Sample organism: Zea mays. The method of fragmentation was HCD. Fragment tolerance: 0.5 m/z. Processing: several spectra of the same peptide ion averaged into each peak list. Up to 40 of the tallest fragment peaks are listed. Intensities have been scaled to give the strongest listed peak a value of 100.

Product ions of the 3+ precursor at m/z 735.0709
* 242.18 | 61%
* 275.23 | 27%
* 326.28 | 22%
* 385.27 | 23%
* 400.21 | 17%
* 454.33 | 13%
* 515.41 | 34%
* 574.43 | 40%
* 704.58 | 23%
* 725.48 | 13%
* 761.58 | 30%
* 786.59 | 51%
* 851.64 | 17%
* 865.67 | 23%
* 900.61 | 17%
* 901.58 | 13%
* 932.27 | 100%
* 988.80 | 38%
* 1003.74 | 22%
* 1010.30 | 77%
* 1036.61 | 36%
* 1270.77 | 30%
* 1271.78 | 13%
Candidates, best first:
1. ALGVLLDNHFSHLVLNADVR - 99%
Elemental formula: C99H159N29O28; Theoretical neutral mass: 2202.1909 Da; Bond coverage: 10 of 19; Order not fixed by the main ion series: A1-L2, L6-D7, F10-S11, H12-L13, V14-L15, N16-R20
Interpreted peaks:
- 932.27: y16^2+
- 1010.30: y18^2+
- 242.18: b3
- 786.59: y7
- 574.43: y5
- 1036.61: y9
- 1270.77: y11
- 761.58: y13^2+
- 704.58: y12^2+
- 454.33: b5
- 1271.78: y11 M+1